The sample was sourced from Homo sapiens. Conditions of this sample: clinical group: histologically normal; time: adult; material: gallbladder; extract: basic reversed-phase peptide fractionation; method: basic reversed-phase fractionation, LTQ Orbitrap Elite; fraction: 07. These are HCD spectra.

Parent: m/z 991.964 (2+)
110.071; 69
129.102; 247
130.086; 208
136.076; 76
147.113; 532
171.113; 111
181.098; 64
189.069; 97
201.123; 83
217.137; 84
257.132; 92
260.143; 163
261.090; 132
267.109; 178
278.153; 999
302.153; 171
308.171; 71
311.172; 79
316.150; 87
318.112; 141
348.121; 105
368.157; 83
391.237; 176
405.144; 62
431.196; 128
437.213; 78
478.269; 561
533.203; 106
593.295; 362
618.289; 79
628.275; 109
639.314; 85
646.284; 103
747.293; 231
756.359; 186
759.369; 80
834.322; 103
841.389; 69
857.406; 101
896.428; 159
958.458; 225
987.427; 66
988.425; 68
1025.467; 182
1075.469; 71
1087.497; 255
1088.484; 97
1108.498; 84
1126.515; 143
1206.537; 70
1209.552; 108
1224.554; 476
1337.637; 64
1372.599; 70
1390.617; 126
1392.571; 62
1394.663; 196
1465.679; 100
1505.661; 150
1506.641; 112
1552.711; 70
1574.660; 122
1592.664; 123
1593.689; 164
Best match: IGMESAGIHETTYN[Deamidated]SIMK, probability 99%
Modifications: deamidation on N14 | Molecular formula: C84H135N21O30S2 | Calculated monoisotopic mass: 1981.9125 Da | Matched intensity: 83% | Bonds covered: 16 of 17 | Observed mass: 1981.913 Da
Explained peaks: imm H at 110.071, y1-H2O at 129.102, y1-NH3 at 130.086, imm Y at 136.076, y1 at 147.113, b2 at 171.113, int(GM) at 189.069, int(SI) at 201.123, y2-H2O at 260.143, int(ME) at 261.090, int(HE) at 267.109, y2 at 278.153, b3 at 302.153, int(GIH) at 308.171, int(N[Deamidated]SI) at 316.150, int(GME) at 318.112, int(MES) at 348.121, int(HET) at 368.157, y3 at 391.237, int(GMES) at 405.144, b4 at 431.196, int(GIHE) at 437.213, y4 at 478.269, y5 at 593.295, a7 at 618.289, b7-H2O at 628.275, b7 at 646.284, y6 at 756.359, b8 at 759.369, y15²⁺ at 841.389, y7 at 857.406, b9 at 896.428, y8 at 958.458, b10 at 1025.467, y9 at 1087.497, b11-H2O at 1108.498, b11 at 1126.515, y10-H2O at 1206.537, b12-H2O at 1209.552, y10 at 1224.554, y11 at 1337.637, b13 at 1390.617, y12 at 1394.663, y13 at 1465.679, b14 at 1505.661, y14 at 1552.711, b15-H2O at 1574.660